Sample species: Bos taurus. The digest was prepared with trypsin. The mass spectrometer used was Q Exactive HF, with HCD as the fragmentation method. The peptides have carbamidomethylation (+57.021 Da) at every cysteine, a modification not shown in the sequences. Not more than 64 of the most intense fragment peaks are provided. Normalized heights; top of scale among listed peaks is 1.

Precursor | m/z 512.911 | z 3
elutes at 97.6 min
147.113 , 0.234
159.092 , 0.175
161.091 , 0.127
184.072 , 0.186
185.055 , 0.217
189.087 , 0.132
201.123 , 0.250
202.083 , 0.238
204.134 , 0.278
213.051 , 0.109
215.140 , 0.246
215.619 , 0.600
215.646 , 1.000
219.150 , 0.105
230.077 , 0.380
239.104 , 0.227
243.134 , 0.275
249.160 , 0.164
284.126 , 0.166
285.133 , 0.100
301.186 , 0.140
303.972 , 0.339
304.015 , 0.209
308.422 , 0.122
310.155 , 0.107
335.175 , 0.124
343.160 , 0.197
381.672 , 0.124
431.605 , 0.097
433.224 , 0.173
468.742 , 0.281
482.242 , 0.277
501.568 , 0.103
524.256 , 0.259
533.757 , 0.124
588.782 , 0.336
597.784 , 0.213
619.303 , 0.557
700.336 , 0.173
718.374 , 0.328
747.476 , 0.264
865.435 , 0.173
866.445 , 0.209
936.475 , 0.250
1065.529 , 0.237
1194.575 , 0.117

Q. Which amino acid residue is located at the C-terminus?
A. K, that is, lysine.

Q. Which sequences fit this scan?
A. NDLEEAFVHFMGK (prob. 99%)

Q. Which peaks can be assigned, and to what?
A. 147.113 [y(1)], 204.134 [y(2)], 335.175 [y(3)], 482.242 [y(4)], 619.303 [y(5)], 310.155 [y(5)++], 718.374 [y(6)], 865.435 [y(7)], 433.224 [y(7)++], 936.475 [y(8)], 468.742 [y(8)++], 1065.529 [y(9)], 597.784 [y(10)++], 230.077 [b(2)], 343.160 [b(3)], 524.256 [y(9)-H2O++], 588.782 [y(10)-H2O++], 213.051 [b(2)-NH3], 202.083 [a(2)], 215.140 [internal LE-CO], 243.134 [internal LE], 285.133 [internal HF]

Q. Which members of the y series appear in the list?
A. y1, y2, y3, y4, y5, y6, y7, y8, y9 and y10.

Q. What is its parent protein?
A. ADP-dependent glucokinase (ADPGK, A2VE47), residues 113 to 125.